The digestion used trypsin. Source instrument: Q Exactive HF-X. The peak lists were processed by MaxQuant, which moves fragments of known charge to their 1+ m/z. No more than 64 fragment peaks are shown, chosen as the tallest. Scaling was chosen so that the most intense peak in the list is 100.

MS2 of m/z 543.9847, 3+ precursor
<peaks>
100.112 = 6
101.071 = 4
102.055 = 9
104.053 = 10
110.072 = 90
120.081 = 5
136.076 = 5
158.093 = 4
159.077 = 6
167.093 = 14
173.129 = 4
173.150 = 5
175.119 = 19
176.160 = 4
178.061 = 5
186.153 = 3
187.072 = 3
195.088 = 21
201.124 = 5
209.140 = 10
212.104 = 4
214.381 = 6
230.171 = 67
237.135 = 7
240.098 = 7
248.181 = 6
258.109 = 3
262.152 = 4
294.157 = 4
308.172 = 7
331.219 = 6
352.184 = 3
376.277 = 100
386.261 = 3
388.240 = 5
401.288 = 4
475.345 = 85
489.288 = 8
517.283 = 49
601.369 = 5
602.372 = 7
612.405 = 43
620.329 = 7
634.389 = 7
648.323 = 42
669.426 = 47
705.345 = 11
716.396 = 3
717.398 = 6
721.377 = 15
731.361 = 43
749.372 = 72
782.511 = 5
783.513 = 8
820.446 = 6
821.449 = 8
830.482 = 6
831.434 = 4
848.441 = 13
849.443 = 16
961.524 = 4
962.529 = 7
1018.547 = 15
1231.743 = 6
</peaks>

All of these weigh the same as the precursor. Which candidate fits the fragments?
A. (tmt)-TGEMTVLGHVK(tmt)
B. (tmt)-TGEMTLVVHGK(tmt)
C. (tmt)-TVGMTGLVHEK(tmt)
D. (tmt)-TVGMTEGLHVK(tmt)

A. Matched b and y ions per candidate: 13 for A, 8 for B, 2 for C and 7 for D.

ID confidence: confident
Assignments:
102.055	imm E
104.053	imm M
110.072	imm H
159.077	GE-CO internal
167.093	GH-CO internal
173.129	TV-CO internal
187.072	GE internal
195.088	GH internal
201.124	TV internal
209.140	HV-CO internal
230.171	cleaved tag
237.135	HV internal
294.157	GHV internal
308.172	LGH internal
331.219	b1
376.277	y1
388.240	b2
475.345	y2
489.288	a3
517.283	b3
612.405	y3
620.329	a4
648.323	b4
669.426	y4
721.377	a5
731.361	b5-H2O
749.372	b5
782.511	y5
820.446	a6
848.441	b6
961.524	b7
1018.547	b8